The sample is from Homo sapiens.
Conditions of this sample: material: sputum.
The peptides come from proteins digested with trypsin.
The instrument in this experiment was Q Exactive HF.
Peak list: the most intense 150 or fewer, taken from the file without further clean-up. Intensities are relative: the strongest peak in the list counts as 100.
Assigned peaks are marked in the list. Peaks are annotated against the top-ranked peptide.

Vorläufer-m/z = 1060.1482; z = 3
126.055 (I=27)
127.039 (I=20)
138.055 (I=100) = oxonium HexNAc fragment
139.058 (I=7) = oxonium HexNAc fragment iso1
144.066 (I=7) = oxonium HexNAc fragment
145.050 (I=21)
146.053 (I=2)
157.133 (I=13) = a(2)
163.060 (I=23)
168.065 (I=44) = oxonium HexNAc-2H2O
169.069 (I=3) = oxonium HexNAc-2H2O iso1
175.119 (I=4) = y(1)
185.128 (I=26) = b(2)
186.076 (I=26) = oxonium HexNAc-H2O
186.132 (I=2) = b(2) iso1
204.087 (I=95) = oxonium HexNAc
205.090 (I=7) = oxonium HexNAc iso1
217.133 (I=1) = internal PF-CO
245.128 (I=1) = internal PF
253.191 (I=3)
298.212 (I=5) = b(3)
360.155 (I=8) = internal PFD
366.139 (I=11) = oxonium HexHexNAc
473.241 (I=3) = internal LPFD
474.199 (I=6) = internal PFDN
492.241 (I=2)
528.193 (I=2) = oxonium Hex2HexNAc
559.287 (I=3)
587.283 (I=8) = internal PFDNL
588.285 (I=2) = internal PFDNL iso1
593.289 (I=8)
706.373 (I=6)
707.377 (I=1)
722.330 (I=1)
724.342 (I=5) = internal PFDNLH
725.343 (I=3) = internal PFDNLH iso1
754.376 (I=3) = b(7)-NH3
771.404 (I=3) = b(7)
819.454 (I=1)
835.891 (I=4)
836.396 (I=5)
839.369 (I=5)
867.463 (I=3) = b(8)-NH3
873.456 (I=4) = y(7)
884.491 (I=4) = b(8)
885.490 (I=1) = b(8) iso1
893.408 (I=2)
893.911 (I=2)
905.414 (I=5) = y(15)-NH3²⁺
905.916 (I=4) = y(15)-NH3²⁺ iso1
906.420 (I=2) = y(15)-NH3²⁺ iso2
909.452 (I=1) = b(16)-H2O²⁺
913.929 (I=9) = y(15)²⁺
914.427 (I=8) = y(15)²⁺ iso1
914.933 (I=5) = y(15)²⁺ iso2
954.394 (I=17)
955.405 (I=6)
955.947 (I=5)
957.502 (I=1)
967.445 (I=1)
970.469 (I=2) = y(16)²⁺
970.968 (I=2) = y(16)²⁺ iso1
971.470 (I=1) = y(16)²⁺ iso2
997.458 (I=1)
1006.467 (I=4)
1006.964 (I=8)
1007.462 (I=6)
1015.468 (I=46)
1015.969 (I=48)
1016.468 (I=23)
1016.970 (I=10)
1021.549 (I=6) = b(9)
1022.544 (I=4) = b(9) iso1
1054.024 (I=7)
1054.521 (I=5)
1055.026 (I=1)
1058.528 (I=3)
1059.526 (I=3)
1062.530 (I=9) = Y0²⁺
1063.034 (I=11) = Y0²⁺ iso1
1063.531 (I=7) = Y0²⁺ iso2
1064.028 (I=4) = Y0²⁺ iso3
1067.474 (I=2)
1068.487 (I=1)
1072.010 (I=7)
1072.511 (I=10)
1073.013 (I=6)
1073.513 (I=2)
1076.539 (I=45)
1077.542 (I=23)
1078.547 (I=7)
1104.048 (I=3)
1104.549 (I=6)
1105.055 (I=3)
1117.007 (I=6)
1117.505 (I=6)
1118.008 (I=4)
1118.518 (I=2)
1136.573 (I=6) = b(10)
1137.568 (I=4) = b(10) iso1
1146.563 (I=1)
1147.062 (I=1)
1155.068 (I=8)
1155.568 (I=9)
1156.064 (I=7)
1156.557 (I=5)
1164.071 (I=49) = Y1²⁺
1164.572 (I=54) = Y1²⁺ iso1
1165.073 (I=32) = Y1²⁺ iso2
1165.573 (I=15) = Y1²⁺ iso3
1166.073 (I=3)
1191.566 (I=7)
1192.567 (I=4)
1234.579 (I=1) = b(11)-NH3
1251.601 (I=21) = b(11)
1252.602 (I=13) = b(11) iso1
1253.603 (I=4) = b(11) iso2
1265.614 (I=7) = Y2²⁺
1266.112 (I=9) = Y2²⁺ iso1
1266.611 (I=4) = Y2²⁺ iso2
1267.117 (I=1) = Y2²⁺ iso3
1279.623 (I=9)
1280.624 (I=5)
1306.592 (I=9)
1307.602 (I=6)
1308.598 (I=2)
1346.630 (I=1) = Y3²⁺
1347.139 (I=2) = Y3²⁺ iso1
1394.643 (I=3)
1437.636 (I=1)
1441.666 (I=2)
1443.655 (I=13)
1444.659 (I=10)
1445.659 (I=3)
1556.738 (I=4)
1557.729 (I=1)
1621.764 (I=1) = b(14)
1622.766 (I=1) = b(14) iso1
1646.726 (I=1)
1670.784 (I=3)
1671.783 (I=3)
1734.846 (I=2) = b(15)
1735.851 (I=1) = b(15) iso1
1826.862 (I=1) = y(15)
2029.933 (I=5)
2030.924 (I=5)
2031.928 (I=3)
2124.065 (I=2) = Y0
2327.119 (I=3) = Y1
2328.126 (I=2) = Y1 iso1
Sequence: ALLPFDNLHDDPC[Carbamidomethyl]LLTN[Glycan:HexNAc2Hex4]R
Estimated probability: 90%
Close rivals: nothing close
Chemical formula: C133H212N28O59S | Monoisotopic mass: 3177.4170 Da | Precursor mass error: +1.8 ppm | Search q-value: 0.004 | Order taken from the database: A1-L2, P4-N7, P12-L14, T16-N17